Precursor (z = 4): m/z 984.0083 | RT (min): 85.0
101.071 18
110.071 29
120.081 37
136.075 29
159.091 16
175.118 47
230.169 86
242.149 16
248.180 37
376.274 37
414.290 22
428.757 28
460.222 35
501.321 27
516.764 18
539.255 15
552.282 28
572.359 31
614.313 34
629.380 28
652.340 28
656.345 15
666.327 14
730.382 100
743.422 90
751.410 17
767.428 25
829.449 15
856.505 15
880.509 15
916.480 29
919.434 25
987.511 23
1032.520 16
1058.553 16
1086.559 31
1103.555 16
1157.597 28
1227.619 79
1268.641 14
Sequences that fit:
* [+229.1629]-DM[+15.9949]GLQELAEQLQTTK[+229.1629]EESGAVAAAASVPAQSTAR (confidence 90%)
Modifications: a TMT 6/10/11-plex tag on the N-terminus, oxidation on M2 and a TMT 6/10/11-plex tag on K15 | Calculated mass: 3932.0203 Da | Mass error: -4.1 ppm | Backbone bonds with an ion: 9 of 33 | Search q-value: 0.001 | Source protein: Apoptosis-associated speck-like protein containing a CARD (Pycard, Q9EPB4) | Organism: Mus musculus | Neutral mass: 3932.004 Da | Residues the ladder does not order: D1-E6, E9-A23, P28-A33
Annotation: imm(Q) (101.071), y(1) (175.118), tag ion (230.169), int. AVA (242.149), y(7) (730.382), y(8) (829.449), y(9) (916.480), b(6) (919.434), y(10) (987.511), b(7) (1032.520), y(11) (1058.553), b(8) (1103.555)

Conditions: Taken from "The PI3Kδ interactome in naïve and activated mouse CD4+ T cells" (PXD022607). The sample under study is from Mus musculus. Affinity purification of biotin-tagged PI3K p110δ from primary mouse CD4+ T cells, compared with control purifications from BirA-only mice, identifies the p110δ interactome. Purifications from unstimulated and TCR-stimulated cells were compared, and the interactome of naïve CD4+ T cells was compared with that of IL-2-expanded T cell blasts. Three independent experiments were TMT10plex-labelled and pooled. Conditions of this sample: material: CD4+ T cell blasts; extract: streptavidin affinity purification; mixed: p110δ-AviTag vs control pull-down, unstimulated vs TCR-stimulated. Proteolytic enzyme: trypsin. Instrument: Q Exactive Plus (fragmentation by HCD).